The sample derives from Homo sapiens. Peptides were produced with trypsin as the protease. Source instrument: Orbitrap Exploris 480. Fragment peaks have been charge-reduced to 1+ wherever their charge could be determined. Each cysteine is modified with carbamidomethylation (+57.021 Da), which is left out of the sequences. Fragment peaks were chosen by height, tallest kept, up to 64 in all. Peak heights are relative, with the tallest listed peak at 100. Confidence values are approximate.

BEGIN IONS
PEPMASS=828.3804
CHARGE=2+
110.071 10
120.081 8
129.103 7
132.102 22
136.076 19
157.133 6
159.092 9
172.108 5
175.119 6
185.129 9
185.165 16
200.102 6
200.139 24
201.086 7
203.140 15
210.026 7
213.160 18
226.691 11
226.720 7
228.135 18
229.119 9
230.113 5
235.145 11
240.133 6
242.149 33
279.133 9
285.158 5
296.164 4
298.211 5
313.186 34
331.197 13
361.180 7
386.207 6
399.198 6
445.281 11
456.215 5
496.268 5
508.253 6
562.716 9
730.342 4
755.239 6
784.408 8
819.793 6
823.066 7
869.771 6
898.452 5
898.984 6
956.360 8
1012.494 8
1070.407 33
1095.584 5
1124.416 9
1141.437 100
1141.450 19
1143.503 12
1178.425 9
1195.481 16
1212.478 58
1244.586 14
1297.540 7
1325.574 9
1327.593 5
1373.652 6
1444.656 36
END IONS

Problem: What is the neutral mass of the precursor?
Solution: The value is 1654.746 Da, the product of (m/z − 1.00728) and 2.

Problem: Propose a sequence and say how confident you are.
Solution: NLGNSCYM[Oxidation]NAALQAL (confident, 99%)

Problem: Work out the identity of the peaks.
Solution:
- y1+, 132.102
- Imm-Y, 136.076
- internal QA-CO, 172.108
- y2-H2O+, 185.129
- internal QA, 200.102
- a2+, 200.139
- y2+, 203.140
- b2+, 228.135
- internal LQ, 242.149
- b3+, 285.158
- y3-H2O+, 313.186
- y3+, 331.197
- b4+, 399.198
- b8+, 956.360
- b9+, 1070.407
- b10-NH3+, 1124.416
- b10+, 1141.437
- b11+, 1212.478
- b12+, 1325.574

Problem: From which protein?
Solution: Ubiquitin carboxyl-terminal hydrolase 20 (USP20, Q9Y2K6), residues 149 to 163.

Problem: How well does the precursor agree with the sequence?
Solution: The error is +1.2 ppm relative to the theoretical m/z of 828.3794.

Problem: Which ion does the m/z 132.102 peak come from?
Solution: The peak at m/z 132.102 is y1+: the last residue (L), charge 1+.